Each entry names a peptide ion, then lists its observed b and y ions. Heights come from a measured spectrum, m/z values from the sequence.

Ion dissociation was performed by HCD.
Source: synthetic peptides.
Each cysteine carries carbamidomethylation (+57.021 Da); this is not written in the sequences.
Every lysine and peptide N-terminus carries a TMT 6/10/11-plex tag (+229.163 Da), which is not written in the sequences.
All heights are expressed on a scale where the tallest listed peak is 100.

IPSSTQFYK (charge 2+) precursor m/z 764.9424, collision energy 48
343.254 100 b(1)
376.276 84 y(1)
440.307 4 b(2)
527.339 6 b(3)
539.339 48 y(2)
614.371 6 b(4)
686.407 23 y(3)
715.419 4 b(5)
814.466 5 y(4)
843.477 4 b(6)
915.514 3 y(5)
1089.578 3 y(7)
1186.631 3 y(8)

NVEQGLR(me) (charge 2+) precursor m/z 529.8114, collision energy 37
189.135 100 y(1)
302.219 7 y(2)
344.213 27 b(1)
359.240 3 y(3)
443.282 18 b(2)
487.299 22 y(4)
572.324 37 b(3)
616.341 10 y(5)
700.383 17 b(4)
715.410 18 y(6)
757.404 59 b(5)
870.488 21 b(6)

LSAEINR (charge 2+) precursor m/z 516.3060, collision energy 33
175.119 87 y(1)
289.162 5 y(2)
343.254 35 b(1)
402.246 48 y(3)
430.286 10 b(2)
501.323 25 b(3)
531.289 4 y(4)
630.366 100 b(4)
689.358 42 y(6)
743.450 33 b(5)
857.493 28 b(6)

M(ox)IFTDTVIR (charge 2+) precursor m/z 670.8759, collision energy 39
175.119 83 y(1)
288.203 7 y(2)
377.206 13 b(1)
387.271 7 y(3)
488.319 100 y(4)
490.290 5 b(2)
603.346 15 y(5)
637.358 4 b(3)
704.394 6 y(6)
738.406 1 b(4)
851.462 11 y(7)
853.433 6 b(5)
954.480 3 b(6)
964.546 11 y(8)
1053.549 1 b(7)

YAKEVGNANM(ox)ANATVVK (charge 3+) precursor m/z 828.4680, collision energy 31
376.276 82 y(1)
393.234 14 b(1)
411.268 9 b(3)^2+
464.271 5 b(2)
475.344 100 y(2)
475.789 23 b(4)^2+
525.323 23 b(5)^2+
553.834 10 b(6)^2+
574.413 67 y(3)
610.856 33 b(7)^2+
646.374 31 b(8)^2+
675.460 93 y(4)
703.396 62 b(9)^2+
746.497 50 y(5)
767.416 7 y(13)^2+
776.913 39 b(10)^2+
812.432 25 b(11)^2+
821.529 4 b(3)
860.540 61 y(6)
869.453 23 b(12)^2+
904.972 25 b(13)^2+
931.577 42 y(7)
950.571 11 b(4)
955.496 10 b(14)^2+
1005.030 5 b(15)^2+
1049.640 11 b(5)
1054.564 6 b(16)^2+
1078.613 8 y(8)
1106.661 5 b(6)
1192.656 8 y(9)
1220.704 12 b(7)
1263.693 4 y(10)
1291.741 10 b(8)
1405.784 7 b(9)
1434.757 5 y(12)

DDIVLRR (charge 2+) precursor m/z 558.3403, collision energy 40
175.119 100 y(1)
328.732 3 y(5)^2+
331.220 2 y(2)
345.197 14 b(1)
386.245 5 y(6)^2+
460.224 43 b(2)
471.285 10 b(6)^2+
573.308 28 b(3)
656.457 5 y(5)
672.377 33 b(4)
771.484 5 y(6)
785.461 16 b(5)
941.562 15 b(6)

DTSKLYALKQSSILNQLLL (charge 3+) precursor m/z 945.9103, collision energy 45
132.102 10 y(1)
245.186 29 y(2)
345.197 100 b(1)
445.771 65 b(4)^2+
446.245 23 b(2)
502.313 52 b(5)^2+
533.277 23 b(3)
583.845 73 b(6)^2+
619.363 75 b(7)^2+
675.905 48 b(8)^2+
854.534 42 b(9)^2+
890.535 42 b(4)
918.564 42 b(10)^2+
962.080 31 b(11)^2+
1003.619 40 b(5)
1005.596 50 b(12)^2+
1062.138 17 b(13)^2+
1118.680 10 b(14)^2+
1166.682 38 b(6)
1175.701 21 b(15)^2+
1237.719 33 b(7)
1350.803 19 b(8)

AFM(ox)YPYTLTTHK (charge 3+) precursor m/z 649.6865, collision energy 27
257.171 57 y(2)^2+
301.207 7 b(1)
307.695 39 y(3)^2+
358.219 41 y(4)^2+
376.276 64 y(1)
414.761 26 y(5)^2+
448.276 8 b(2)
465.285 22 y(6)^2+
513.335 100 y(2)
595.311 31 b(3)
614.382 74 y(3)
715.430 64 y(4)
758.374 61 b(4)
823.926 3 y(11)^2+
828.514 16 y(5)
929.562 13 y(6)
1018.491 10 b(6)
1119.538 11 b(7)
1232.622 5 b(8)